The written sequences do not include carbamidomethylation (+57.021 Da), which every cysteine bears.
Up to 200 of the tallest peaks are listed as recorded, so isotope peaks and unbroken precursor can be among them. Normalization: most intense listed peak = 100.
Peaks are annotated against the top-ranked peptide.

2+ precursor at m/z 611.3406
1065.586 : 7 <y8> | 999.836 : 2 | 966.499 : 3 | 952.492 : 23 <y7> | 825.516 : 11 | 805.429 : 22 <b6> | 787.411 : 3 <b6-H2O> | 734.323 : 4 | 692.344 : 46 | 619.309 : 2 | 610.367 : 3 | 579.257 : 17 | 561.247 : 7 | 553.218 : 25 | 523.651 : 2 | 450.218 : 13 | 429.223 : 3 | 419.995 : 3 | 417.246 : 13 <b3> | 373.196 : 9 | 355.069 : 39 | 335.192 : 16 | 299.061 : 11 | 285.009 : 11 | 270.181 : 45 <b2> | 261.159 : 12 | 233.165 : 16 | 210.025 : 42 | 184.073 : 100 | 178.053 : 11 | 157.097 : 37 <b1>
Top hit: [Carbamyl]-LLFMKELER
ID confidence: 85%
Runners-up: none close
Chemical formula: C55H92N14O15S; Calculated mass: 1220.6587 Da; Cleavages seen: 4 of 8; Neutral mass: 1220.667 Da

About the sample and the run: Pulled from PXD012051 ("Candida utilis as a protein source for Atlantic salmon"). Organism(s): Salmo salar. Sample conditions: material: blood plasma. The proteins underwent trypsin digestion. The data come from Q Exactive.